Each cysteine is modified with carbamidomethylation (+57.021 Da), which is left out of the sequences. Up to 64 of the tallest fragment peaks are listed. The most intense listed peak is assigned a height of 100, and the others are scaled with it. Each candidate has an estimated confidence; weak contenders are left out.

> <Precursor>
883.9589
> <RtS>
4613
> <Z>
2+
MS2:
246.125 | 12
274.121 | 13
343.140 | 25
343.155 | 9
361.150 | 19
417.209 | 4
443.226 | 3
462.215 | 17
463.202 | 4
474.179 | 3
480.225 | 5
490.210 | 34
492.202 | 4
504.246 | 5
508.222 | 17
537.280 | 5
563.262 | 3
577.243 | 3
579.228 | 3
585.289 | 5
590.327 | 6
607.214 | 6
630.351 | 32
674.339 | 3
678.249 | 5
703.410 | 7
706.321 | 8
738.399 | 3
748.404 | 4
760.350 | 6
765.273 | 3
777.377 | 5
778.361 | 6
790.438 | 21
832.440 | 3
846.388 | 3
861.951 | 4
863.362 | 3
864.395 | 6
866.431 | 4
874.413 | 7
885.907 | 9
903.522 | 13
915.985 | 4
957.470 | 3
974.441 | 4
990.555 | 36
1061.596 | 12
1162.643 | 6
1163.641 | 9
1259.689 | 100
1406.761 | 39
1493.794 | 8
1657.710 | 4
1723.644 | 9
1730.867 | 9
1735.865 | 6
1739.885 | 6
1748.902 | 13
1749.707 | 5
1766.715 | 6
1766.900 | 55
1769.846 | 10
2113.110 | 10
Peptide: CISFPTASLSLQSSLR [firm]
Modified residues: only the fixed ones
Elemental formula: C76H127N21O25S
Calculated monoisotopic mass: 1765.9033 Da
Explained intensity: 69%
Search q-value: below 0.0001
Precursor neutral mass: 1765.903 Da
What each peak is:
mz,ion
1259.689,y12
1766.900,precursor
1406.761,y13
990.555,y9
490.210,b4-H2O
630.351,y12++
343.140,b3-H2O
790.438,y7
361.150,b3
508.222,b4
274.121,b2
903.522,y8
246.125,a2
1061.596,y10
1163.641,y11 iso1
1493.794,y14
706.321,b6
703.410,y6
1162.643,y11
590.327,y5
864.395,b8
480.225,a4
417.209,int FPTA
738.399,y14-H2O++
846.388,b8-H2O

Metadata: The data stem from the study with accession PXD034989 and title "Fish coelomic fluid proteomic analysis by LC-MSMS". Cleavage enzyme: trypsin. Acquisition was done on timsTOF Pro.